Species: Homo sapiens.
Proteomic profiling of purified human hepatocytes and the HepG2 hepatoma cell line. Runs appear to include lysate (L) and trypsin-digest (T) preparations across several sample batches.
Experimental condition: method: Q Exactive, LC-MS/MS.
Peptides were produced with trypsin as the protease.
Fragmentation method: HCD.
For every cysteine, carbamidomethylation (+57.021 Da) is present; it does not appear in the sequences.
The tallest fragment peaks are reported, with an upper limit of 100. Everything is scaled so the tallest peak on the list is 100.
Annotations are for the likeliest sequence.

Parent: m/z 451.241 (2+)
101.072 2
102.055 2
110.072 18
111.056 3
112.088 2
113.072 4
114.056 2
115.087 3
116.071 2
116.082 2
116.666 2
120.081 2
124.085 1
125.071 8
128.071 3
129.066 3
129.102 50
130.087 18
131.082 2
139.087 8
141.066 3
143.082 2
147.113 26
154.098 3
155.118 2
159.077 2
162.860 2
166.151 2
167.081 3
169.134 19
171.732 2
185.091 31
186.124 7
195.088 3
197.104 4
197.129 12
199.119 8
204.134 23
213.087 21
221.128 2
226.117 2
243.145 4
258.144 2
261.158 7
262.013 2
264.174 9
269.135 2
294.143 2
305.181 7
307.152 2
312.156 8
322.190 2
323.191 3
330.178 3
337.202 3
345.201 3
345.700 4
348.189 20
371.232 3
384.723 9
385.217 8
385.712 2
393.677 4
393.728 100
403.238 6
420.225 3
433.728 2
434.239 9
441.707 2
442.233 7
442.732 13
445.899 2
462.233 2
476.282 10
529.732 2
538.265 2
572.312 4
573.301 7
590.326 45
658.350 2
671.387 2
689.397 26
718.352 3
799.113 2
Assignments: [(147.113, "y1 +K"), (204.134, "y2 +G"), (261.158, "y3 +G"), (348.189, "y4 +S"), (476.282, "y5 +K"), (590.326, "y6 +N"), (689.397, "y7 +V"), (345.201, "y7 2+"), (393.728, "y8 2+ +P"), (213.087, "b2 +DP"), (312.156, "b3 +V"), (129.102, "y1-H2O"), (130.087, "y1-NH3"), (186.124, "y2-H2O"), (243.145, "y3-H2O"), (330.178, "y4-H2O"), (572.312, "y6-H2O"), (573.301, "y6-NH3"), (671.387, "y7-H2O"), (384.723, "y8-H2O 2+"), (385.217, "y8-NH3 2+"), (294.143, "b3-H2O"), (269.135, "b5-NH3 2+"), (185.091, "a2"), (442.233, "prec-H2O 2+"), (442.732, "prec-NH3 2+"), (169.134, "internal-PV-CO"), (197.129, "internal-PV")]
Peptide: DPVNKSGGK [0.99]
Modified residues: none; Elemental formula: C37H64N12O14; Monoisotopic mass: 900.4665 Da; Matched intensity: 72%; Cleavages seen: 8 of 8; Organism: Homo sapiens; Residues whose order the peaks leave open: none